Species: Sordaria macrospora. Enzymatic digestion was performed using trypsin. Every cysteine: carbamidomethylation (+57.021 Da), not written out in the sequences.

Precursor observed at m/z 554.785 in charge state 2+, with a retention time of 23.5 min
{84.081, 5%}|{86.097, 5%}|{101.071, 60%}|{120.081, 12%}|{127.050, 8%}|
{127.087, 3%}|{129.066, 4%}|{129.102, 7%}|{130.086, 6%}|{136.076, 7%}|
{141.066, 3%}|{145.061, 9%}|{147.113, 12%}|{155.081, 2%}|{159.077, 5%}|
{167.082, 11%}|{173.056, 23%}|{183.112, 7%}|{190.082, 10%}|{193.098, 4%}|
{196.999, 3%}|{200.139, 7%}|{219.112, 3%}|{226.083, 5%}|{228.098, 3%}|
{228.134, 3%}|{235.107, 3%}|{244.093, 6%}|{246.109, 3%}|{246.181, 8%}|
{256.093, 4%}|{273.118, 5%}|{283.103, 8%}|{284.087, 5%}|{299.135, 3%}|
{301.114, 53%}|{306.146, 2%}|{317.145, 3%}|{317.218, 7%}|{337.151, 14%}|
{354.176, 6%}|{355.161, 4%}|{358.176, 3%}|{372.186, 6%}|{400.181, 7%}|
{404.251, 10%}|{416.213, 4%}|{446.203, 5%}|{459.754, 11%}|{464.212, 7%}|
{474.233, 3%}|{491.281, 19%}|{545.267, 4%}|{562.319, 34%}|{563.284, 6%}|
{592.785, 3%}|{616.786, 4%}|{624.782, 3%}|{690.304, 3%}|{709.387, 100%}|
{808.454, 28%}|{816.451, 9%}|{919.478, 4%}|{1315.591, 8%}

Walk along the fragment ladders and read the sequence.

The precursor m/z of 554.785 at charge 2+ translates to a neutral mass of 1107.555 Da.

From a start of water plus a proton (19.018), the y ions read from the C-terminal end:
y1 147.113: +128.095 = K
y2 246.181: +99.068 = V
y3 317.218: +71.037 = A
y4 404.251: +87.033 = S
y5 491.281: +87.030 = S
y6 562.319: +71.038 = A
y7 709.387: +147.068 = F
y8 808.454: +99.067 = V
Gap from the last y ion to MH+: 300.11 = a gap, perhaps H + Y, or N + W

b series (read from the N-terminus; start 1.007, a proton):
b2 173.056: +172.049 = a gap, perhaps D + G
b3 301.114: +128.058 = Q
b4 400.181: +99.067 = V

Partial sequence: [gap 172.049]QVFASSAVK.

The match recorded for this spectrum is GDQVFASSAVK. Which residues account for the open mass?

The gap of 172.049 is GD, calculated 172.048.
Total: 1107.556 Da calculated, 1107.555 Da from the precursor.

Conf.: high
Annotation: y1 (147.113), y2 (246.181), y3 (317.218), y4 (404.251), y5 (491.281), y6 (562.319), y7 (709.387), y8 (808.454), b2 (173.056), b3 (301.114), b4 (400.181), y1-H2O (129.102), y1-NH3 (130.086), y9-H2O 2+ (459.754), b3-H2O (283.103), b3-NH3 (284.087), a2 (145.061), a3 (273.118), a4 (372.186), int. AS-H2O (141.066), int. AS (159.077), int. QV-CO (200.139), int. FA (219.112), int. ASS-H2O (228.098), int. QV (228.134), int. DQ (244.093), int. ASS (246.109), int. FAS (306.146), int. ASSA (317.145), immonium K-NH3 (84.081), immonium Q (101.071), immonium F (120.081)